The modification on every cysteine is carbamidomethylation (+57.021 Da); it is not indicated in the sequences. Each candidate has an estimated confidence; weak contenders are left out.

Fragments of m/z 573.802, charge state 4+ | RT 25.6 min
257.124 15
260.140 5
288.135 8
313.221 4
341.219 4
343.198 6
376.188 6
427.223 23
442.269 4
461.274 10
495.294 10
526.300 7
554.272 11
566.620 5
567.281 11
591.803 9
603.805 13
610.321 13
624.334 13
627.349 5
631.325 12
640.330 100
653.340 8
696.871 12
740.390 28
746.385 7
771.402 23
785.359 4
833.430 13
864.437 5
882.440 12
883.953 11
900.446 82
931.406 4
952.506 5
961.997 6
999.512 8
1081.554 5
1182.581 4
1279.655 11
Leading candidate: GQALGVTWSLPTEDKVN(+0.98)GYKK, 0.98
Calculated mass: 2291.1798 Da | Explained intensity: 54% | Backbone bonds with an ion: 12 of 20 | Source protein: ATP-dependent zinc metalloprotease FtsH (ftsH, Q1D491) | Protein positions: 443-463 | Order not fixed by the main ion series: G1-A3, G5-V6, D14-V16, G18-K21
What each peak is:
257.124 15 b(3)
260.140 5 int. TW-CO
288.135 8 int. TW
313.221 4 ?
341.219 4 int. ALGV
343.198 6 int. DKV
376.188 6 ?
427.223 23 ?
442.269 4 ?
461.274 10 ?
495.294 10 y(4)
526.300 7 b(6)
554.272 11 ?
566.620 5 ?
567.281 11 ?
591.803 9 y(10)^2
603.805 13 ?
610.321 13 y(5)
624.334 13 ?
627.349 5 b(7)
631.325 12 y(11)-H2O^2
640.330 100 y(11)^2
653.340 8 ?
696.871 12 y(12)^2
740.390 28 y(13)^2
746.385 7 ?
771.402 23 ?
785.359 4 ?
833.430 13 y(14)^2
864.437 5 ?
882.440 12 b(9)-H2O
883.953 11 y(15)^2
900.446 82 ?
931.406 4 ?
952.506 5 y(8)
961.997 6 y(17)^2
999.512 8 ?
1081.554 5 y(9)
1182.581 4 ?
1279.655 11 y(11)

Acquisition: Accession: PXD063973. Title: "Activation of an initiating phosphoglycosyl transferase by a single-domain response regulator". Source organism: Myxococcus xanthus DK 1622. Digestion was done with trypsin. Fragmentation: HCD; instrument: Orbitrap Exploris 480.